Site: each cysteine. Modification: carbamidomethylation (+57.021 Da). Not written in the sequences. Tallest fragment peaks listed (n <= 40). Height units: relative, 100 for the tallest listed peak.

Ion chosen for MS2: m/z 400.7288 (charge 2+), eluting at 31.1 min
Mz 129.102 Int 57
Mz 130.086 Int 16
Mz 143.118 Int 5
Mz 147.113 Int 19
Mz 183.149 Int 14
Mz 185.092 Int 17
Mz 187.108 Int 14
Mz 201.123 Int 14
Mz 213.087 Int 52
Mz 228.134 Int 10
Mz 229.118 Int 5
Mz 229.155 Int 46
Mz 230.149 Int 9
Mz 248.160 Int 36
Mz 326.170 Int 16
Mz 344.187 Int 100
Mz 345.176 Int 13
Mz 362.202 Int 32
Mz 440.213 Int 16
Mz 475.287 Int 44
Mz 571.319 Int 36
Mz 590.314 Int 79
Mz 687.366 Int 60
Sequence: LPDLNTK
Confidence in the match: 99%
Precursor error: -1.1 ppm | Intensity explained: 86% | Cleavages seen: 6 of 6 | Precursor neutral mass: 799.443 Da
Identified fragments: y1-H2O at 129.102, y1-NH3 at 130.086, y1 at 147.113, a2 at 183.149, PD-CO internal at 185.092, DL-CO internal at 201.123, PD internal at 213.087, LN internal at 228.134, DL internal at 229.118, y2-H2O at 230.149, y2 at 248.160, b3 at 326.170, y6^2 at 344.187, y3-NH3 at 345.176, y3 at 362.202, PDLN internal at 440.213, y4 at 475.287, y5 at 590.314, y6 at 687.366

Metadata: The material is from Synechococcus elongatus PCC 7942 = FACHB-805. The study examines how thylakoid membranes and photosynthetic complexes are formed in the cyanobacterium Synechococcus elongatus PCC 7942. Thylakoid biogenesis was modulated by light: cultures were grown 14 days under growth light or high light, then the high-light culture was moved to low light for 5 days. Thylakoid membrane proteomes were compared across these stages by label-free quantification. Protease: trypsin. Run on Q Exactive.